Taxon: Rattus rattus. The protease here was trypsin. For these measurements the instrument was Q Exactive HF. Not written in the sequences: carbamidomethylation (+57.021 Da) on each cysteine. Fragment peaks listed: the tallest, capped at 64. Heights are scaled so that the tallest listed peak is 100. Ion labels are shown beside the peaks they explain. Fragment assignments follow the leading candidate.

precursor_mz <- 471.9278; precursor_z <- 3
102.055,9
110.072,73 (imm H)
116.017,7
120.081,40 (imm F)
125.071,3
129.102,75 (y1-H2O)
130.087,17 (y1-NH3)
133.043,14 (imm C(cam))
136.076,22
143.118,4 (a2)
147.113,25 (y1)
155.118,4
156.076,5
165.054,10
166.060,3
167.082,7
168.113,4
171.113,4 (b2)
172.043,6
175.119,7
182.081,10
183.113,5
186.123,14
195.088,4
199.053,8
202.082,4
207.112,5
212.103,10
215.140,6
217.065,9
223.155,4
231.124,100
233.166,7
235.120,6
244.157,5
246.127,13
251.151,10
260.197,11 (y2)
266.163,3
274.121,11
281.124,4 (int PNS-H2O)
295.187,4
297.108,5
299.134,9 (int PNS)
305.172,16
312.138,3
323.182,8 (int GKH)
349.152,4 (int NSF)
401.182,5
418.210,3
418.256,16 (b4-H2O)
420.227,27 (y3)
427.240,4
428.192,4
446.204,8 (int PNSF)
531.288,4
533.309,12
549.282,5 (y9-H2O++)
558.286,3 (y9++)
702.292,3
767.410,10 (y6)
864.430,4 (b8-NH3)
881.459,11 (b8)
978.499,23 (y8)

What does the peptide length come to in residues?
The peptide is 12 residues long.

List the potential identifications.
LGKHPNSFICLK
Estimated probability: 0.99
Lower-ranked matches: n/a